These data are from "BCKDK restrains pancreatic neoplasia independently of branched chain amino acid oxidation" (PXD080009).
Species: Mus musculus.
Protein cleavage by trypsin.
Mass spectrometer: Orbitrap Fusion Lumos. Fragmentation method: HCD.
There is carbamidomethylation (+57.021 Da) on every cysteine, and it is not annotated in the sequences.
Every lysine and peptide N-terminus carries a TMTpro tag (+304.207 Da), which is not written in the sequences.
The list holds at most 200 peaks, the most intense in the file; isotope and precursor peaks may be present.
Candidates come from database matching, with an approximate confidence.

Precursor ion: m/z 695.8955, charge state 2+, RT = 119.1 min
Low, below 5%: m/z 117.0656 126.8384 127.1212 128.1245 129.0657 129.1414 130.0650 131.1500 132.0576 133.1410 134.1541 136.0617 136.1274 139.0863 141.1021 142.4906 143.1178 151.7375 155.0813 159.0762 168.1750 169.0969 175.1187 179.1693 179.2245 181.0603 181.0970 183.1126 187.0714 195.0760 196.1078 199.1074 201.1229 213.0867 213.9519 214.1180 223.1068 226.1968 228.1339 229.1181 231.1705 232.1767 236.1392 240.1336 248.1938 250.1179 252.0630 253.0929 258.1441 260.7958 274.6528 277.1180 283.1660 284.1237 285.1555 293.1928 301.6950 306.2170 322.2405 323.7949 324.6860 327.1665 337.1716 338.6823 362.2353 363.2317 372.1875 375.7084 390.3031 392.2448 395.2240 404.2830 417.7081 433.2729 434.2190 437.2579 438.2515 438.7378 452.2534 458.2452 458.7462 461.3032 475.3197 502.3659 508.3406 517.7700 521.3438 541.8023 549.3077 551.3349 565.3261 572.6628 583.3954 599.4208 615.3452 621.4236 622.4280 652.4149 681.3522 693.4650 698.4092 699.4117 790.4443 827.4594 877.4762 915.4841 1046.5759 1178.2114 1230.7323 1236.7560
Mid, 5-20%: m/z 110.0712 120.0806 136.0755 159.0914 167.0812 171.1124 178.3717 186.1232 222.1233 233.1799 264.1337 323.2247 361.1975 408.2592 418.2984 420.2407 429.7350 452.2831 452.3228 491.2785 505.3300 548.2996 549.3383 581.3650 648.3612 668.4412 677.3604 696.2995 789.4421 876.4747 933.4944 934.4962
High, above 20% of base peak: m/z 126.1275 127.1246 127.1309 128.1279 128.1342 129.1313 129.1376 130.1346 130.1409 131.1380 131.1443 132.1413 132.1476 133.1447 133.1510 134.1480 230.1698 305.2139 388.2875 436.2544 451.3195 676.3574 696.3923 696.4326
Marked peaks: 420.2407 [b1], 491.2785 [b2], 548.2996 [b3], 676.3574 [b4], 789.4421 [b5], 876.4747 [b6], 933.4944 [b7], 1046.5759 [b8], 698.4092 [y7-17], 915.4841 [b7-18], 392.2448 [a1], 648.3612 [a4], 305.2139 [tag ion], 126.1275 [reporter ion], 127.1212 [reporter ion], 127.1246 [reporter ion], 127.1309 [reporter ion], 128.1245 [reporter ion], 128.1279 [reporter ion], 128.1342 [reporter ion], 129.1313 [reporter ion], 129.1376 [reporter ion], 129.1414 [reporter ion], 130.1346 [reporter ion], 130.1409 [reporter ion], 131.1380 [reporter ion], 131.1443 [reporter ion], 131.1500 [reporter ion], 132.1413 [reporter ion], 132.1476 [reporter ion], 133.1410 [reporter ion], 133.1447 [reporter ion], 133.1510 [reporter ion], 134.1480 [reporter ion], 134.1541 [reporter ion], 306.2170 [tag ion+i], 549.3077 [b3+i], 677.3604 [b4+i], 699.4117 [y7-17+i], 790.4443 [b5+i], 877.4762 [b6+i], 934.4962 [b7+i]
Call: DAGQISGLNVL
Assignment confidence: secure
Formula: C54[13C]7H104N14[15N]2O20; Calculated monoisotopic mass: 1389.7788 Da; Matched intensity: 68%; Bond coverage: 8 of 10; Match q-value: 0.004; Taxon: Mus musculus; Termini: one end was not made by the enzyme; Stretches of unproven order: N9-L11